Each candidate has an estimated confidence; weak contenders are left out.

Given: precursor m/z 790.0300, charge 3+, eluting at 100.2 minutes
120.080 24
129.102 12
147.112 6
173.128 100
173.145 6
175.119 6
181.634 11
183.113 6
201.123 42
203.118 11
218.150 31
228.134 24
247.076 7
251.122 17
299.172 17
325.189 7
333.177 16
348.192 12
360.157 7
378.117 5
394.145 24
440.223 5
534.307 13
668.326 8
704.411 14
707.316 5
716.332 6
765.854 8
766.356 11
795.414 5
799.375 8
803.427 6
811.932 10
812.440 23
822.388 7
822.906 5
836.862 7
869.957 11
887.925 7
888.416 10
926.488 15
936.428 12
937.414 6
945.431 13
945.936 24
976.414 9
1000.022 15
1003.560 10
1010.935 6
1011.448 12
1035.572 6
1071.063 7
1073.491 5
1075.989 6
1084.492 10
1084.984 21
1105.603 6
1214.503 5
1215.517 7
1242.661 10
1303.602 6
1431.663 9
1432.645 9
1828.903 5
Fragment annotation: 173.13 (a2) | 201.12 (b2) | 218.15 (y2) | 945.94 (y16++ iso1) | 394.15 (internal FMD) | 120.08 (immonium F) | 1084.98 (y18++ iso1) | 333.18 (y3) | 945.43 (y16++) | 936.43 (y8) | 348.19 (b3) | 129.10 (y1-H2O) | 766.36 (y13++ iso1) | 1084.49 (y18++) | 1432.65 (b12) | 668.33 (y6) | 799.38 (y7) | 765.85 (y13++) | 247.08 (internal MD) | 360.16 (internal DML) | 822.39 (y14++) | 887.93 (y15++) | 716.33 (y12++) | 183.11 (b2-H2O) | 1010.94 (y17++) | 1075.99 (b18++) | 147.11 (y1) | 707.32 (y12-H2O++) | 1073.49 (y9) | 378.12 (internal MDM)
Peptide matches:
  TVFMDMLVEQTHHMSTFN[+0.9840]AK | 99%
Modifications: deamidation on N18
Molecular formula: C103H158N26O32S3
Theoretical neutral mass: 2367.0698 Da
Error: -0.7 ppm
Intensity explained: 58%
Bond coverage: 14 of 19
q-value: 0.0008
Neutral mass: 2367.068 Da

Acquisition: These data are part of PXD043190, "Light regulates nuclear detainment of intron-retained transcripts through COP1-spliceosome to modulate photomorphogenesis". Derived from Arabidopsis thaliana. Sample details: genotype: DCS3 overexpression (HA tag); treatment: immunoprecipitation bait DCS3 (HA tag). The protease used was trypsin. MS/MS on Orbitrap Fusion, fragmentation by HCD.